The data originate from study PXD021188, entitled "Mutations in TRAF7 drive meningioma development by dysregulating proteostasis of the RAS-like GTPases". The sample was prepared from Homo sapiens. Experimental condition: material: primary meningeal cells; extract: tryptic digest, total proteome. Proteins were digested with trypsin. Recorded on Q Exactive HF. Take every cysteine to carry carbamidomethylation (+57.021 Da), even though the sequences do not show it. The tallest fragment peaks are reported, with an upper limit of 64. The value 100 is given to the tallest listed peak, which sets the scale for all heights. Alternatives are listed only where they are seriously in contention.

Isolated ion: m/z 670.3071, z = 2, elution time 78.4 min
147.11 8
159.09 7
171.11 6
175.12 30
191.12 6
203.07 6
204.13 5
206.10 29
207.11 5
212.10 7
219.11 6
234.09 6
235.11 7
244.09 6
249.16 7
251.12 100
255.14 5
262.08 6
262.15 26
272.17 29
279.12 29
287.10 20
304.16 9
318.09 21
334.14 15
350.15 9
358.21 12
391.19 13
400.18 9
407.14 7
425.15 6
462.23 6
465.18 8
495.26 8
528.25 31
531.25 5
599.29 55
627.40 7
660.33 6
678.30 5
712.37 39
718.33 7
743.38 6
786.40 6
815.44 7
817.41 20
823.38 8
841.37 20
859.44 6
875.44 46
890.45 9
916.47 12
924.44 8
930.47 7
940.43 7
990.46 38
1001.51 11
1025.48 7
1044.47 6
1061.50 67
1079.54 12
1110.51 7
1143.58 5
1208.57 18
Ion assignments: y1 +R = 175.12 | y2 +S = 262.15 | y3 +E = 391.19 | y4 +H = 528.25 | y5 +A = 599.29 | y6 +L = 712.37 | y7 +Y = 875.44 | y8 +D = 990.46 | y9 +A = 1061.50 | y9++ = 531.25 | y10 +F = 1208.57 | b2 +MF = 279.12 | b4 +AD = 465.18 | y9-NH3 = 1044.47 | a2 = 251.12 | int FA-CO = 191.12 | int FA = 219.11 | int FAD = 334.14
Proposed sequence: MFADYLAHESR
Chance of being right: 99%
Calculated monoisotopic mass: 1338.6027 Da
Bond coverage: 10 of 10
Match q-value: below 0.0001
Protein match: Coatomer subunit epsilon (COPE, O14579)
Taxon: Homo sapiens
Observed mass: 1338.600 Da